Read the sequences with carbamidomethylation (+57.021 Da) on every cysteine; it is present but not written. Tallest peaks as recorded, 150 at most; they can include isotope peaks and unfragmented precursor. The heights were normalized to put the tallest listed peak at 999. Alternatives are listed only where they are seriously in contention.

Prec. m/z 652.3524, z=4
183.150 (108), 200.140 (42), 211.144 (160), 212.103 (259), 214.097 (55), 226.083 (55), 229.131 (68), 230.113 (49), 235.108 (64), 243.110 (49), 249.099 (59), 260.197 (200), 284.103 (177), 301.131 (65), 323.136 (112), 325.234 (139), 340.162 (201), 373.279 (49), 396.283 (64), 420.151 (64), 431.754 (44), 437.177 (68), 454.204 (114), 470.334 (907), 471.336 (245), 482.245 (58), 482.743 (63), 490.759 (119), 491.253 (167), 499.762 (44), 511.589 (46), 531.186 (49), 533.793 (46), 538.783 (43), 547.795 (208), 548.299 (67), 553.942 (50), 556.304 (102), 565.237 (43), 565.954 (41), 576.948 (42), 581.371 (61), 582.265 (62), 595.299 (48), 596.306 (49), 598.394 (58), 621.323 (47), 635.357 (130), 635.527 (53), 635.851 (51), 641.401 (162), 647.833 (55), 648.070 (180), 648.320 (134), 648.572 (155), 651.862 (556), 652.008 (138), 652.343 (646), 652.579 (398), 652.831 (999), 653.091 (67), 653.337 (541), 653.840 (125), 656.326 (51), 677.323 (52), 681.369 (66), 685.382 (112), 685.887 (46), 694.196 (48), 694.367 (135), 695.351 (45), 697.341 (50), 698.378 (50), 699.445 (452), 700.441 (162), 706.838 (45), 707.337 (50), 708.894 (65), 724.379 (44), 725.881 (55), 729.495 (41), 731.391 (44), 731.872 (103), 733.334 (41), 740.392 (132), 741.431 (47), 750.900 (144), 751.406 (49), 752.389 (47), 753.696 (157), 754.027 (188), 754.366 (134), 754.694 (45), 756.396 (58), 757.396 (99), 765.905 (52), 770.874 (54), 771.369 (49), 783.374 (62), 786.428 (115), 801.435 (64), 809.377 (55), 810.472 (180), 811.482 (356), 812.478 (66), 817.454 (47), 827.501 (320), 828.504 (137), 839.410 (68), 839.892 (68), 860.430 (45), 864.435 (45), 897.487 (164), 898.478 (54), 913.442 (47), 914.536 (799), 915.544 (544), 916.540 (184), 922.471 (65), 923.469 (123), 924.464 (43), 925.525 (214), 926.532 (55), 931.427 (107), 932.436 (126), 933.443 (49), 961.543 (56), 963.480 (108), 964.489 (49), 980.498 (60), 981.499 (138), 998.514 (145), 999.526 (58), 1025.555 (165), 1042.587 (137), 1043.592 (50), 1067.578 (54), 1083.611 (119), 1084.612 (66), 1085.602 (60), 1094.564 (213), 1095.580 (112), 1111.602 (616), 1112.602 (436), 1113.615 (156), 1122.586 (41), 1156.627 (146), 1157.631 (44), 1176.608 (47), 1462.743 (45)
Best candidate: WNAQRIQTLPNQNQSQTQPLLK, probability 99%
Mods: none
Mass error: +3.1 ppm
Explained intensity: 46%
Protein: Cell division cycle and apoptosis regulator protein 1 (CCAR1, Q8IX12)
Position in protein: 200-221
Organism: Homo sapiens
Neutral mass: 2605.380 Da
Ion assignments:
| m/z | ion |
|---|---|
| 260.20 | y2 |
| 373.28 | y3 |
| 470.33 | y4 |
| 598.39 | y5 |
| 699.45 | y6 |
| 827.50 | y7 |
| 914.54 | y8 |
| 1042.59 | y9 |
| 1156.63 | y10 |
| 301.13 | b2 |
| 656.33 | b5 |
| 998.51 | b8 |
| 499.76 | b8(2+) |
| 1111.60 | b9 |
| 556.30 | b9(2+) |
| 725.88 | b12(2+) |
| 581.37 | y5-NH3 |
| 810.47 | y7-NH3 |
| 1025.56 | y9-NH3 |
| 284.10 | b2-NH3 |
| 752.39 | b6-NH3 |
| 980.50 | b8-H2O |
| 981.50 | b8-NH3 |
| 490.76 | b8-H2O(2+) |
| 491.25 | b8-NH3(2+) |
| 1094.56 | b9-NH3 |
| 547.80 | b9-NH3(2+) |
| 596.31 | b10-NH3(2+) |
| 1083.61 | a9 |
| 183.15 | internal LP-CO |
| 211.14 | internal LP |
| 212.10 | internal PN |
| 230.11 | internal QT |
| 243.11 | internal NQ |
| 340.16 | internal PNQ |
| 454.20 | internal PNQN |
| 582.27 | internal PNQNQ |
| 471.34 | y4+i |
| 548.30 | b9-NH3(2+)+i |
| 700.44 | y6+i |
| 828.50 | y7+i |
| 915.54 | y8+i |
| 916.54 | y8+2i |
| 999.53 | b8+i |
| 1043.59 | y9+i |
| 1084.61 | a9+i |
| 1112.60 | b9+i |
| 1113.62 | b9+2i |
| 1157.63 | y10+i |

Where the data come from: The origin of the sample is Homo sapiens. The study identifies SUMO-2 target proteins whose SUMOylation changes under replication stress in human cells. U2OS cells expressing His10-SUMO-2 were treated with hydroxyurea for 0, 2 or 24 hours, with parental U2OS cells as purification control, in five biological replicates; a site-specific approach mapped SUMO-2 acceptor lysines. Experimental condition: strain: U2OS; treatment: untreated; time: 0 h; extract: His10-SUMO-2 conjugate purification (denaturing). The protease used was trypsin. Peptides were fragmented with HCD.